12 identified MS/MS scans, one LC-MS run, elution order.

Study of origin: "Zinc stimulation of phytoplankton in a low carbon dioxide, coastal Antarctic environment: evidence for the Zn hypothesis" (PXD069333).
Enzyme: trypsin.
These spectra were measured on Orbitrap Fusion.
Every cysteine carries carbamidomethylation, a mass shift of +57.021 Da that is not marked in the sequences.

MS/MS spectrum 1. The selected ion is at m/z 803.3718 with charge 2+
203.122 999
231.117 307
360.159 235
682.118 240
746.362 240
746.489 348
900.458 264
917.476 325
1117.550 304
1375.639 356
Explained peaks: 203.122 [a_2], 231.117 [b_2], 360.159 [b_3], 917.476 [y_9], 1117.550 [y_11], 1375.639 [y_13]
Sequences that fit:
1) MVEEAEANAAADKEK, probability 90%

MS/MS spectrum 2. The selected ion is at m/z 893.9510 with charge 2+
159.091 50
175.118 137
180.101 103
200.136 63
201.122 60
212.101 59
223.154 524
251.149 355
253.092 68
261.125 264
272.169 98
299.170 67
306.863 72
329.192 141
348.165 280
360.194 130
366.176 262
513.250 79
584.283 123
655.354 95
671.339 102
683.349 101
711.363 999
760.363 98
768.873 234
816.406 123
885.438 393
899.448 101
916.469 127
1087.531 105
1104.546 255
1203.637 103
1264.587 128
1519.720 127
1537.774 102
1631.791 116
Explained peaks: 175.118 [y_1], 201.122 [internal-LS], 223.154 [a_2], 251.149 [b_2], 329.192 [y_3], 348.165 [b_3-H2O], 366.176 [b_3], 584.283 [b_5], 711.363 [y_14²⁺], 760.363 [y_15-NH3²⁺], 768.873 [y_15²⁺], 816.406 [y_16-H2O²⁺], 885.438 [parent-NH3²⁺], 899.448 [y_9-NH3], 916.469 [y_9], 1519.720 [y_15-NH3]
Sequences that fit:
1) HIDFALSSPYGGGRPGR, probability 90%

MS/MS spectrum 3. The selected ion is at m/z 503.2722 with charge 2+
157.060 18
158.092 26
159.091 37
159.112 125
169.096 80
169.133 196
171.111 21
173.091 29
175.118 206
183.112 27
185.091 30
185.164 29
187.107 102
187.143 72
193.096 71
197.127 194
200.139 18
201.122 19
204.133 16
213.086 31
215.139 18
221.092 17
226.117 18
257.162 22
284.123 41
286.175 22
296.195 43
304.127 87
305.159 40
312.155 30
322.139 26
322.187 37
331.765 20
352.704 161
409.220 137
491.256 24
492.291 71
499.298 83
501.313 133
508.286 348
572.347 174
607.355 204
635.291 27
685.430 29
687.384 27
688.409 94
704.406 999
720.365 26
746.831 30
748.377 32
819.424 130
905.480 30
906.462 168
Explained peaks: 158.092 [y_1-NH3], 159.112 [a_2], 169.096 [b_2-H2O], 169.133 [internal-PV-CO], 175.118 [y_1], 185.091 [internal-DP-CO], 187.107 [b_2], 197.127 [internal-PV], 213.086 [internal-DP], 284.123 [b_3-H2O], 286.175 [internal-VVS], 296.195 [internal-PVV], 305.159 [y_2-NH3], 312.155 [internal-DPV], 322.187 [y_2], 352.704 [y_6²⁺], 409.220 [y_3], 491.256 [y_4-NH3], 508.286 [y_4], 607.355 [y_5], 687.384 [y_6-NH3], 704.406 [y_6], 819.424 [y_7], 906.462 [y_8]
Sequences that fit:
1) VSDPVVSFR, probability 99%

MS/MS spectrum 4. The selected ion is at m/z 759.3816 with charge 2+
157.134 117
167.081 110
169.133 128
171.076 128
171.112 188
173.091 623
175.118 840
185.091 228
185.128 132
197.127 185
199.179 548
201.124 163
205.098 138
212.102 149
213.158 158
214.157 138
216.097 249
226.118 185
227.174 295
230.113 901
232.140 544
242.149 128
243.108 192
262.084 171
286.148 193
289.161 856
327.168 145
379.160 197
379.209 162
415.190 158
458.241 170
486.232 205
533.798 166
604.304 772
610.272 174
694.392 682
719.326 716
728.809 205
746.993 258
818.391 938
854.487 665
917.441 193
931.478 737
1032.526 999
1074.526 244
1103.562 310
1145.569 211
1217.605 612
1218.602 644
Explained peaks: 173.091 [b_2], 175.118 [y_1], 201.124 [internal-LS], 212.102 [b_3-H2O], 213.158 [internal-LV], 230.113 [b_3], 243.108 [internal-GAN], 289.161 [y_2], 415.190 [b_5], 486.232 [b_6], 604.304 [y_5], 719.326 [y_6], 818.391 [y_7], 931.478 [y_8], 1032.526 [y_9], 1103.562 [y_10], 1217.605 [y_11], 1218.602 [y_11 iso1]
Sequences that fit:
1) TAGANATLVDLSDNR, probability 99%

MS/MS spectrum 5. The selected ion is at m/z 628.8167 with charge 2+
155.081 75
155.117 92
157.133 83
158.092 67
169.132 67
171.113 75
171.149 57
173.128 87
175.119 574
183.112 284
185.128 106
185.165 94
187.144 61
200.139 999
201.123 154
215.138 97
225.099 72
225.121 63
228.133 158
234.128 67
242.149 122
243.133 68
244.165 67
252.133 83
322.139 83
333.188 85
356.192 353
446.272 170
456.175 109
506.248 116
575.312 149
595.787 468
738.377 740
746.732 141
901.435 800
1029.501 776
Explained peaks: 158.092 [y_1-NH3], 173.128 [internal-IS-CO], 175.119 [y_1], 183.112 [internal-IS-H2O], 200.139 [a_2], 201.123 [internal-IS], 215.138 [internal-EI-CO], 225.121 [internal-EI-H2O], 228.133 [b_2], 242.149 [internal-LQ], 243.133 [internal-EI], 333.188 [y_3], 356.192 [b_3], 446.272 [y_4], 456.175 [internal-YYE], 506.248 [y_8-H2O²⁺], 575.312 [y_5], 738.377 [y_6], 901.435 [y_7], 1029.501 [y_8]
Sequences that fit:
1) NLQYYEISAR, probability 99%

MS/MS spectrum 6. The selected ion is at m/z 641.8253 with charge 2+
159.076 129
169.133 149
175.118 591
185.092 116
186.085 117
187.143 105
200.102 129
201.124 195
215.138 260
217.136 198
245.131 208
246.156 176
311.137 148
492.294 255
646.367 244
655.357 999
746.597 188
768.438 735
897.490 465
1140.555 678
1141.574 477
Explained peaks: 175.118 [y_1], 186.085 [internal-AGG], 200.102 [b_3], 246.156 [y_2], 311.137 [internal-YF], 492.294 [y_4], 655.357 [y_5], 768.438 [y_6], 897.490 [y_7], 1140.555 [y_10]
Sequences that fit:
1) AAGGEELYFVAR, probability 99%

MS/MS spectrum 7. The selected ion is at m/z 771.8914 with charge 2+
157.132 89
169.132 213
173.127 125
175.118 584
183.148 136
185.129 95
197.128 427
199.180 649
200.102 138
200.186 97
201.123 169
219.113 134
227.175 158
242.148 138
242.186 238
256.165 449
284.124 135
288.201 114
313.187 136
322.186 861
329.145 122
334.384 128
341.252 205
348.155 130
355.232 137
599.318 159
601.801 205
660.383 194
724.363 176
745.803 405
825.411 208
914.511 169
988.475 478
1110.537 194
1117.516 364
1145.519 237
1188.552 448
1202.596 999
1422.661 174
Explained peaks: 175.118 [y_1], 199.180 [a_2], 200.186 [a_2 iso1], 227.175 [b_2], 313.187 [internal-IQA], 322.186 [y_2], 329.145 [internal-QAE], 355.232 [b_3], 724.363 [y_6], 825.411 [y_7], 988.475 [y_8], 1117.516 [y_9], 1188.552 [y_10]
Sequences that fit:
1) LIQAEYTTVSDFR, probability 99%

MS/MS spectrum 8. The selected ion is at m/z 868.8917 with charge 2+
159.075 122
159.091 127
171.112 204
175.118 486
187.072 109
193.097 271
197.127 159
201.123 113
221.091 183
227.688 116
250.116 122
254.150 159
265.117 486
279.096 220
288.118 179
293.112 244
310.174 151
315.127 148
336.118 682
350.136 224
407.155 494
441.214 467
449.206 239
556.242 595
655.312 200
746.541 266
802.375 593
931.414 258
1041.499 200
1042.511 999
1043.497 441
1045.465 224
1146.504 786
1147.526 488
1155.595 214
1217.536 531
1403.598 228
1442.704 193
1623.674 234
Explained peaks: 171.112 [b_2], 310.174 [y_2], 336.118 [internal-GYD], 407.155 [internal-GYDA], 441.214 [y_3], 449.206 [b_4], 556.242 [y_4], 655.312 [y_5], 802.375 [y_6], 931.414 [y_7], 1045.465 [y_8], 1146.504 [y_9], 1217.536 [y_10], 1403.598 [y_12], 1623.674 [y_14]
Sequences that fit:
1) IGYDAATNEFVDMYK, probability 99%

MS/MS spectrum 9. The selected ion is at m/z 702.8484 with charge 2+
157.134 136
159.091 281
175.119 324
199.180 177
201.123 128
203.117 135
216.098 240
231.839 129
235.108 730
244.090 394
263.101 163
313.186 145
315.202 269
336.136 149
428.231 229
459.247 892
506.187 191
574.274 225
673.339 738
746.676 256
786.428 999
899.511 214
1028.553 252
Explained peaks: 175.119 [y_1], 235.108 [a_2], 263.101 [b_2], 459.247 [y_3], 506.187 [b_4], 574.274 [y_4], 673.339 [y_5], 786.428 [y_6], 899.511 [y_7], 1028.553 [y_8]
Sequences that fit:
1) DFNELLVDHFR, probability 99%

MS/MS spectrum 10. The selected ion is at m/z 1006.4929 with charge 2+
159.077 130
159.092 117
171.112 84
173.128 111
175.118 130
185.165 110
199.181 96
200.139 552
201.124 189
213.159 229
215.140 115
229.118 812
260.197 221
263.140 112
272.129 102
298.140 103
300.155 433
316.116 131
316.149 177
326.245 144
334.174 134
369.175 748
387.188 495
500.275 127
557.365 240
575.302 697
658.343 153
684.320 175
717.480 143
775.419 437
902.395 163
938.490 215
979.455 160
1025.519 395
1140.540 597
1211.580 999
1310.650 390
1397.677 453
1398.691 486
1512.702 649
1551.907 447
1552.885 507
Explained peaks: 159.077 [internal-AS], 171.112 [internal-VA], 201.124 [a_2], 229.118 [b_2], 260.197 [y_2], 298.140 [internal-SLD-H2O], 300.155 [b_3], 316.116 [internal-GEE], 316.149 [internal-SLD], 369.175 [b_4-H2O], 387.188 [b_4], 500.275 [b_5], 575.302 [y_5], 684.320 [b_7-H2O], 775.419 [y_7], 938.490 [y_8], 1025.519 [y_9], 1140.540 [y_10], 1211.580 [y_11], 1310.650 [y_12], 1397.677 [y_13], 1398.691 [y_13 iso1], 1512.702 [y_14]
Sequences that fit:
1) LDASLDSVADSYSLGEELK, probability 99%

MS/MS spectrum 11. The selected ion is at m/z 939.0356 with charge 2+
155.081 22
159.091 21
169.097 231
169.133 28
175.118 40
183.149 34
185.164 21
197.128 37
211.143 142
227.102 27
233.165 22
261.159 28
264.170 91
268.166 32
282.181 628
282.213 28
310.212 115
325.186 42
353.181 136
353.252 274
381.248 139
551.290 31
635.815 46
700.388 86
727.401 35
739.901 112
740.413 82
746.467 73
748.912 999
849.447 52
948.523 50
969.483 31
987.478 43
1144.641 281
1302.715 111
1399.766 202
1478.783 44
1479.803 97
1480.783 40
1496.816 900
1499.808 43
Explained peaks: 155.081 [internal-PG], 169.097 [b_2], 169.133 [internal-VP-CO], 175.118 [y_1], 183.149 [internal-PL-CO], 197.128 [internal-VP], 211.143 [internal-PL], 233.165 [internal-LF-CO], 261.159 [internal-LF], 264.170 [b_3-H2O], 282.181 [b_3], 310.212 [internal-PLV], 353.181 [internal-PPGT], 353.252 [a_4], 381.248 [b_4], 551.290 [y_4], 700.388 [y_13²⁺], 739.901 [y_14-H2O²⁺], 748.912 [y_14²⁺], 948.523 [y_8], 1144.641 [y_10], 1302.715 [y_12], 1399.766 [y_13], 1479.803 [y_14-NH3], 1496.816 [y_14]
Sequences that fit:
1) APLVPPGTPVVNALFTQR, probability 99%

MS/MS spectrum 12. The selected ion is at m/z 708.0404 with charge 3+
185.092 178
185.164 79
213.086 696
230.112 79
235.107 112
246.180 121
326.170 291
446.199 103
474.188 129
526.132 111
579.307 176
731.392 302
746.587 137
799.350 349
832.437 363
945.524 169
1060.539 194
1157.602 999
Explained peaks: 185.092 [internal-PD-CO], 213.086 [internal-PD], 230.112 [internal-TQ], 235.107 [internal-FS], 246.180 [y_2], 326.170 [b_3-NH3], 579.307 [y_10²⁺], 731.392 [y_6], 832.437 [y_7], 945.524 [y_8], 1060.539 [y_9], 1157.602 [y_10]
Sequences that fit:
1) LTQGAFSFLPDLTDEQIVK, probability 90%